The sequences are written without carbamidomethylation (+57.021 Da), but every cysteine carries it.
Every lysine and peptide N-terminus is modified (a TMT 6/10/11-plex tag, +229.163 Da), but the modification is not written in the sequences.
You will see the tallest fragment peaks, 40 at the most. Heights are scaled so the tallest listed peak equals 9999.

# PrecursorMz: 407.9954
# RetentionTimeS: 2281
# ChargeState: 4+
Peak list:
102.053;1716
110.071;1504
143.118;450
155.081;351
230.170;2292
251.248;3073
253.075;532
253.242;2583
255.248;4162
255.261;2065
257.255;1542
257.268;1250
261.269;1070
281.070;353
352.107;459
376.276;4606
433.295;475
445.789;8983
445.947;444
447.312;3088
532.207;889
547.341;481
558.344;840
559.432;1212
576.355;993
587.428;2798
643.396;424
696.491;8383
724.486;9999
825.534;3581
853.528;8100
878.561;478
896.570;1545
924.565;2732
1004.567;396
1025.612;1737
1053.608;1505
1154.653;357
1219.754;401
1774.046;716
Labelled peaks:
y1 +K	376.276
y2 +A	447.312
y3 +E	576.355
b1 +K	587.428
b2 +H	724.486
b3 +E	853.528
b4 +A	924.565
b5 +E	1053.608
y3-H2O	558.344
a1	559.432
a2	696.491
a3	825.534
a4	896.570
a5	1025.612
Imm-H	110.071
intact tag	230.170
Peptide matches:
* KHEAEEAK [0.99]
Modified residues: only the fixed ones
Formula: C63[13C]12H124N15[15N]3O21
Theoretical neutral mass: 1627.9502 Da
Source protein: Proteasome subunit alpha type (A0A3Q2GBR2)
Residues: 239-246
Taxon: Cyprinodon variegatus

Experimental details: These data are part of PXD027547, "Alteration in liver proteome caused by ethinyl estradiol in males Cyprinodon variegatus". Derived from Cyprinodon variegatus. Recorded for this sample: run type: fraction series; material: liver; sex: male; TMT mix: 5 ethinyl estradiol 100 ng/L pools and 5 solvent control (DMSO) pools; time: 7 days exposure. The peptides come from proteins digested with trypsin. MS used: LTQ Orbitrap Elite.